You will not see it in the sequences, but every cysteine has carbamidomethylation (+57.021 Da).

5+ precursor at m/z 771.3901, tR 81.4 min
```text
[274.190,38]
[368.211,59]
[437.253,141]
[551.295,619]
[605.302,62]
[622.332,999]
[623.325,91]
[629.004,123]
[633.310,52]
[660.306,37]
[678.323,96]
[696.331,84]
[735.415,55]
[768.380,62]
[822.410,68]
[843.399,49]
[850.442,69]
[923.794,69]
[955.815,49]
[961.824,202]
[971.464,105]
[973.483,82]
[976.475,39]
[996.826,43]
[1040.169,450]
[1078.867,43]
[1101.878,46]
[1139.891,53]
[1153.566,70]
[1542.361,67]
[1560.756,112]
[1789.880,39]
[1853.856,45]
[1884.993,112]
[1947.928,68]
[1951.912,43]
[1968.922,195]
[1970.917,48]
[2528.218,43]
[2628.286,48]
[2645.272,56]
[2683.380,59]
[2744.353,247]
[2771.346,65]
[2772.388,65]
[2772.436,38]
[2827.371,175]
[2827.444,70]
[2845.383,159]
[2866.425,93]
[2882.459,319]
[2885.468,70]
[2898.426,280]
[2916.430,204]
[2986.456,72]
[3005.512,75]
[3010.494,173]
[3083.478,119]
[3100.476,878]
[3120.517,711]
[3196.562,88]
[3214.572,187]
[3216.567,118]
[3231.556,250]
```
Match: QHVETTFQISSLHW(diox)QNPEITHVVTASDIANYVR (doubtful)
Neutral mass: 3851.914 Da
Matched peaks: 622.332: y5; 3100.476: b27-H2O; 551.295: y4; 1040.169: b27 3+; 2882.459: y25; 2898.426: b25-H2O; 3231.556: b28; 2744.353: b23; 2916.430: b25; 1968.922: b16; 3214.572: b28-NH3; 2827.371: b24-H2O; 3010.494: y26; 2845.383: b24; 437.253: y3; 629.004: y17 3+; 1884.993: y17; 971.464: b8; 678.323: b6-H2O; 696.331: b6; 2986.456: b26-NH3; 1153.566: b10-H2O; 850.442: y7; 923.794: y24 3+; 605.302: y5-NH3; 368.211: y6 2+; 2645.272: b22; 735.415: y6; 843.399: b7; 2628.286: b22-NH3; 1951.912: b16-NH3; 2528.218: b21-H2O; 274.190: y2

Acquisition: Cleaved with trypsin. Instrument = timsTOF HT.